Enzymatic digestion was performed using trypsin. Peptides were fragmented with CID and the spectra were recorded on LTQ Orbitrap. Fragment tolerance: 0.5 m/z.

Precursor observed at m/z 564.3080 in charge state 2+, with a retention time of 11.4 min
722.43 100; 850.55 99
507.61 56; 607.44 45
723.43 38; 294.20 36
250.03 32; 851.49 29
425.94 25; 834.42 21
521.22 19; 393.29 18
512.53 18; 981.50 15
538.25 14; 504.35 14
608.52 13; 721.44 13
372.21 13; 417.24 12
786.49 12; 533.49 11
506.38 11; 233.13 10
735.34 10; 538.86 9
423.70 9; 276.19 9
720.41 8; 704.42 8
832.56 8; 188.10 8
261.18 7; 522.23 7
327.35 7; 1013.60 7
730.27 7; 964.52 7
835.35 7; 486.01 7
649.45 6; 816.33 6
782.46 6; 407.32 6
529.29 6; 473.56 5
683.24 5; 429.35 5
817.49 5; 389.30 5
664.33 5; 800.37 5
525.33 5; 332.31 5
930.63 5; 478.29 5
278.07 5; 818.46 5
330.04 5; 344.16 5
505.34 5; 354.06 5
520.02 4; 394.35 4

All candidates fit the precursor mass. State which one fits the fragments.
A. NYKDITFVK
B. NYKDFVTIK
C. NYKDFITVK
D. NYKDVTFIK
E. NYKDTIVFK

Candidate E: NYKDTIVFK. Tally of matched b and y ions: 12 for A, 10 for B, 10 for C, 12 for D and 16 for E.

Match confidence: 0.99
Explained peaks: a2 (250.03), y2-H2O (276.19), b2 (278.07), y2 (294.20), b3-NH3 (389.30), y3 (393.29), y3 13C (394.35), y7++ (425.94), y4 (506.38), y8++ (507.61), b4 (521.22), b4 13C (522.23), y5 (607.44), y5 13C (608.52), y6-H2O (704.42), y6 (722.43), y6 13C (723.43), b6 (735.34), y7-H2O (832.56), b7 (834.42), b7 13C (835.35), y7 (850.55), y7 13C (851.49), b8-NH3 (964.52), b8 (981.50), y8 (1013.60)